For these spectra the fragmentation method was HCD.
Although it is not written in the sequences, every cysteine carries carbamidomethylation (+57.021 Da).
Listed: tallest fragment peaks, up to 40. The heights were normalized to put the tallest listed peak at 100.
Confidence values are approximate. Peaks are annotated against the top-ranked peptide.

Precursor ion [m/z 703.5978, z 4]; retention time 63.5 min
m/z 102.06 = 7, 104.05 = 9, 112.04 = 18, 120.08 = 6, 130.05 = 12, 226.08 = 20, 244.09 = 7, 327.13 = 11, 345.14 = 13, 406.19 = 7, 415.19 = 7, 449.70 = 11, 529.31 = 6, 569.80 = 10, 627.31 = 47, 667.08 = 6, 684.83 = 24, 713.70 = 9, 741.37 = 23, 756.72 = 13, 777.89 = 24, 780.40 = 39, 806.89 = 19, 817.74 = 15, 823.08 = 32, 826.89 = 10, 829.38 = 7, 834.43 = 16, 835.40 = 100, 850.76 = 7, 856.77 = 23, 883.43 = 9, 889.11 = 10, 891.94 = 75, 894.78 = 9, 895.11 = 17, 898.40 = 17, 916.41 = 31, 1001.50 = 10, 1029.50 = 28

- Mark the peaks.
  627.31  y9^2
684.83  y10^2
741.37  y11^2
806.89  y12^2
835.40  y13^2
891.94  y14^2
713.70  y17^3
756.72  y18^3
780.40  y19^3
823.08  y20^3
856.77  y21^3
894.78  y22^3
130.05  b1
244.09  b2
345.14  b3
829.38  b7
415.19  b7^2
916.41  b8
1029.50  b9
826.89  y13-NH3^2
883.43  y14-NH3^2
226.08  b2-H2O
327.13  b3-H2O
406.19  b7-H2O^2
898.40  b8-H2O
449.70  b8-H2O^2
102.06  a1
1001.50  a9
104.05  immonium M
120.08  immonium F
895.11  y22^3 iso1

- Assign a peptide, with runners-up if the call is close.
  (ac)-SNTQAERSIIGMIDMFHKYTRRD
Est. probability: 99%

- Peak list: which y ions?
  y9, y10, y11, y12, y13, y14, y17, y18, y19, y20, y21 and y22.

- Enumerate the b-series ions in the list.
  b1, b2, b3, b7, b8 and b9.

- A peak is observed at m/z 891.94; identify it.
  That peak, m/z 891.94, is y14^2: the last 14 residues (IGMIDMFHKYTRRD), charge 2+.